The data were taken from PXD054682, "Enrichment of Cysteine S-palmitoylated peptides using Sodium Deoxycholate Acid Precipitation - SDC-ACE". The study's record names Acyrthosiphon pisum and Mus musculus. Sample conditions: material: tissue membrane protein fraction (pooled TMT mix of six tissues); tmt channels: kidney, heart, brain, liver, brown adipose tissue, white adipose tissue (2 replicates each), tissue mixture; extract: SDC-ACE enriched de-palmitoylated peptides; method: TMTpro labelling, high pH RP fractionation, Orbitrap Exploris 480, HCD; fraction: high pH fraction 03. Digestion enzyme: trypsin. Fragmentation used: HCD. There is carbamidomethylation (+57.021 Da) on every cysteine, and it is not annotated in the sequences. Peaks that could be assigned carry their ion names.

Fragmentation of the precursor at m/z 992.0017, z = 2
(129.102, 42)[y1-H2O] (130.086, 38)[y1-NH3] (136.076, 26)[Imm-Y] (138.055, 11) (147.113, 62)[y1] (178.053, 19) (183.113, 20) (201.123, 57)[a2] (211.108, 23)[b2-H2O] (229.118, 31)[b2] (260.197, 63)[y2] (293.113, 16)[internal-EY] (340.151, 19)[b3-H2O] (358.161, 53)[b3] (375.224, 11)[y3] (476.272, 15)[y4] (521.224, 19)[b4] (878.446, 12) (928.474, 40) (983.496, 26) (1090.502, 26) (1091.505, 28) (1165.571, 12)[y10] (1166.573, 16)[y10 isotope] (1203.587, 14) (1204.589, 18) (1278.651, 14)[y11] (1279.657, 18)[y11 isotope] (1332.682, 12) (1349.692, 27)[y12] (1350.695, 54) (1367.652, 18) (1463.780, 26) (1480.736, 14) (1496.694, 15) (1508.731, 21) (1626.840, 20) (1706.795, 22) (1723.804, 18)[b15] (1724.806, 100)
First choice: EVEYIALSRDTTETDLK
Confidence: 0.99
Modified residues: none | Chemical formula: C85H139N21O33 | Monoisotopic mass: 1981.9844 Da | Precursor error: +2.2 ppm | Share of listed intensity explained: 53% | Cleavages seen: 10 of 16 | Taxon: Mus musculus | Order not shown by the fragments: E1-V2, S8-E13